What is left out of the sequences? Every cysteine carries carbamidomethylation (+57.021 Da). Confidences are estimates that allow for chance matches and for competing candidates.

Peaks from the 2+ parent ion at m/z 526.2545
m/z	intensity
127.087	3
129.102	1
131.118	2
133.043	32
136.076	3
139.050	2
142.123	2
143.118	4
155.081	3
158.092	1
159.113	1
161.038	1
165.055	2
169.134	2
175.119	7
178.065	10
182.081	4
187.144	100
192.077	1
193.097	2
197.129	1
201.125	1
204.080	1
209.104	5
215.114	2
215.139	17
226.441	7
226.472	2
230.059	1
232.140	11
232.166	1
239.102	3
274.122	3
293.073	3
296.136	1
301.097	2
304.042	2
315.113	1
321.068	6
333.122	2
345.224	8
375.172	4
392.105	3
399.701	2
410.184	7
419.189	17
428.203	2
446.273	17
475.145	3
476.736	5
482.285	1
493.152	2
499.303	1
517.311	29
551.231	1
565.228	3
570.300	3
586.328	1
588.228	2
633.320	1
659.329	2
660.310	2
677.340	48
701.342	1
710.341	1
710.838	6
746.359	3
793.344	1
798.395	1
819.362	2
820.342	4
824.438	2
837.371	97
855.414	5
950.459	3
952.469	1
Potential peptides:
* TLCCATIGR	99%
Theoretical neutral mass: 1050.4950 Da | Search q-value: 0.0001 | Order not fixed by the main ion series: none
Peak annotations: 133.04 (C(cam) immonium); 158.09 (y1-NH3); 175.12 (y1); 187.14 (a2); 197.13 (b2-H2O); 215.11 (y2-NH3); 215.14 (b2); 232.14 (y2); 274.12 (int LC); 293.07 (int CC-CO); 315.11 (int CAT-H2O); 321.07 (int CC); 333.12 (int CAT); 345.22 (y3); 375.17 (b3); 392.11 (int CCA); 410.18 (y7-H2O++); 419.19 (y7++); 446.27 (y4); 493.15 (int CCAT); 499.30 (y5-H2O); 517.31 (y5); 588.23 (b5-H2O); 659.33 (y6-H2O); 660.31 (y6-NH3); 677.34 (y6); 819.36 (y7-H2O); 820.34 (y7-NH3); 837.37 (y7); 950.46 (y8)

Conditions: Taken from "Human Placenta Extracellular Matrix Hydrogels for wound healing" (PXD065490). Species: Homo sapiens. Sample conditions: material: decellularized placental extracellular matrix. The digest was prepared with trypsin. Tandem mass spectra were obtained on Orbitrap Exploris 480.